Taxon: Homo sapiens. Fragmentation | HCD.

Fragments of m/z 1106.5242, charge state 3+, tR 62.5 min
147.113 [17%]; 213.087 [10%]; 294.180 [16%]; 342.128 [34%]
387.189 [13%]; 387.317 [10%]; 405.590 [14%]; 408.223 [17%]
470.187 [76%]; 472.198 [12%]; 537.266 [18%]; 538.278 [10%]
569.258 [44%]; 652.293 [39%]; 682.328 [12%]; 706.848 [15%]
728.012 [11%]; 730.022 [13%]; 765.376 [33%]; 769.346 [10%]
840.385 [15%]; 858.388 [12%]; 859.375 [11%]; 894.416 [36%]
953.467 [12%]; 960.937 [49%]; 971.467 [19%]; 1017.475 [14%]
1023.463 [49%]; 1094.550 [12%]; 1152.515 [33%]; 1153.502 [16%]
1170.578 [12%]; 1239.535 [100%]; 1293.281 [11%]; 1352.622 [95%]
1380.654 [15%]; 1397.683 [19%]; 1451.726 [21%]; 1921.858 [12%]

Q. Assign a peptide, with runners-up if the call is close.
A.
- GTVELDDQIQANLPDEQVLSEEEIDENFK | 0.99

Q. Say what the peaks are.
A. 147.113 [y1], 294.180 [y2], 408.223 [y3], 537.266 [y4], 652.293 [y5], 765.376 [y6], 894.416 [y7], 1023.463 [y8], 1152.515 [y9], 1239.535 [y10], 1352.622 [y11], 960.937 [y16^2+], 1017.475 [y17^2+], 387.189 [b4], 858.388 [b8], 971.467 [b9], 1397.683 [b13], 953.467 [b9-H2O], 1380.654 [b13-NH3], 213.087 [internal PD], 342.128 [internal PDE], 470.187 [internal PDEQ], 569.258 [internal PDEQV]

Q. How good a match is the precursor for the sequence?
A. Calculation gives m/z 1106.5230, hence an error of +1.1 ppm.

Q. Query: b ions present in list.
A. b4, b8, b9 and b13.

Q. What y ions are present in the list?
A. y1, y2, y3, y4, y5, y6, y7, y8, y9, y10, y11, y16 and y17.

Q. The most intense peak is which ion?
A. m/z 1239.535 is y10: the last 10 residues (SEEEIDENFK), charge 1+.